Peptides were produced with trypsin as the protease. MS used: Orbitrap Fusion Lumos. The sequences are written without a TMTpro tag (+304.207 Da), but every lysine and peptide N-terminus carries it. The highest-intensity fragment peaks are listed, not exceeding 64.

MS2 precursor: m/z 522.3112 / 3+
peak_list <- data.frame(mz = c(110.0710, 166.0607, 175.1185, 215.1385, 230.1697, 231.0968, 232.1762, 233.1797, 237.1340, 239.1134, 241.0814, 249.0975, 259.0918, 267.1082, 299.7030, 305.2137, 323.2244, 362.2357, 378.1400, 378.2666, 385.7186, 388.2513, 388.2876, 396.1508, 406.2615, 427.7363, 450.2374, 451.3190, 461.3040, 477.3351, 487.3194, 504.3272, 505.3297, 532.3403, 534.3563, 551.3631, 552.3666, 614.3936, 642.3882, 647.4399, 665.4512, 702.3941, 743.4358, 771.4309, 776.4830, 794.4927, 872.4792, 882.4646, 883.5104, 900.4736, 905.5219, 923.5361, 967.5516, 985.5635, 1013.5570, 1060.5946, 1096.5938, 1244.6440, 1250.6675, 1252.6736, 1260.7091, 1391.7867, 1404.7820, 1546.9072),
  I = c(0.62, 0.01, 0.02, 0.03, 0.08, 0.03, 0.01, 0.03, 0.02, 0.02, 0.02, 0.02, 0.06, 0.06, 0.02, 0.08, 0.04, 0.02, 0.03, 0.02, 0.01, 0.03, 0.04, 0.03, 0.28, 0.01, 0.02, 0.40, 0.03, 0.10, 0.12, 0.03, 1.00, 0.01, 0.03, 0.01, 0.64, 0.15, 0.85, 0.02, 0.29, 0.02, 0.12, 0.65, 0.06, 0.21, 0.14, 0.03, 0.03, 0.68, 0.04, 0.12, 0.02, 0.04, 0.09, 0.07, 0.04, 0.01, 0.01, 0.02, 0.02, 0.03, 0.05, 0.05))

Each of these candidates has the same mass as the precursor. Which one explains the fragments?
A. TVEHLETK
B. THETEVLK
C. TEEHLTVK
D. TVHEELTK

Best fit: D

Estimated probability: 0.99
Fragment ions: y1 +K = 451.3190, y2 +T = 552.3666, y3 +L = 665.4512, y4 +E = 794.4927, y5 +E = 923.5361, y6 +H = 1060.5946, b1 +T = 406.2615, b2 +V = 505.3297, b3 +H = 642.3882, b4 +E = 771.4309, b5 +E = 900.4736, b6 +L = 1013.5570, y2-18 = 534.3563, y3-18 = 647.4399, y4-18 = 776.4830, y5-18 = 905.5219, b2-18 = 487.3194, b5-18 = 882.4646, b7-18 = 1096.5938, a1 = 378.2666, a2 = 477.3351, a3 = 614.3936, a4 = 743.4358, a5 = 872.4792, a6 = 985.5635, internal LT = 215.1385, internal EE-28 = 231.0968, internal VH = 237.1340, internal HE-28 = 239.1134, internal EE-18 = 241.0814, internal HE-18 = 249.0975, internal EE = 259.0918, internal HE = 267.1082, internal HEE-18 = 378.1400, internal HEE = 396.1508, immonium H = 110.0710, intact tag = 305.2137